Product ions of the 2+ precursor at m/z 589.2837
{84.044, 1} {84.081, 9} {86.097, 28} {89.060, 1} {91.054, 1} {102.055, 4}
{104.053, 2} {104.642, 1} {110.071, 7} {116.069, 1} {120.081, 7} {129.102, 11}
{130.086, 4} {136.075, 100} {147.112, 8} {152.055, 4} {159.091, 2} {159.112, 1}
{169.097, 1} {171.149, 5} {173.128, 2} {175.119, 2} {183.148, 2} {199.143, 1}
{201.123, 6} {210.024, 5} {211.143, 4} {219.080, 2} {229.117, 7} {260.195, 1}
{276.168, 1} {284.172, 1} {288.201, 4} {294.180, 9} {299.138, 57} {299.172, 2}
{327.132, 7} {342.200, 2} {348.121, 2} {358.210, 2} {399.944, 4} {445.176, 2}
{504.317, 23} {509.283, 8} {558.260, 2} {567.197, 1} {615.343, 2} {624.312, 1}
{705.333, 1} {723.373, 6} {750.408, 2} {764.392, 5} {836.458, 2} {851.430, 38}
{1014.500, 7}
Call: YYSMEPIFK [99%]
Mods: none; Formula: C57H80N10O15S; Theoretical neutral mass: 1176.5525 Da; Error: +0.3 ppm; Matched intensity: 80%; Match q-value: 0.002; From protein: Protein SLF1 (SLF1, Q12034); Organism: Saccharomyces cerevisiae; Measured neutral mass: 1176.553 Da; Order not shown by the fragments: M4-E5, P6-I7
Labelled peaks:
ion	m/z
y1+	147.112
y2+	294.180
y4+	504.317
y6+	764.392
y7+	851.430
y8+	1014.500
b2+	327.132
y1-H2O+	129.102
y1-NH3+	130.086
y2-H2O+	276.168
y5-H2O+	615.343
a2+	299.138
int PI-CO	183.148
int PI	211.143
int SM	219.080
int SME	348.121
int PIF	358.210
int SMEP	445.176
imm E-H2O	84.044
imm K-NH3	84.081
imm L/I	86.097
imm E	102.055
imm M	104.053
imm F	120.081
imm Y	136.075

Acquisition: The sample under study is from Saccharomyces cerevisiae. Conditions of this sample: strain: BY4741; material: cells; genotype: ARD1-protein A tagged; treatment: bait Ard1p (NatA); extract: IgG affinity purification of translating ribosomes (sel-TRAP). The proteins underwent trypsin digestion. These are HCD spectra acquired on Q Exactive.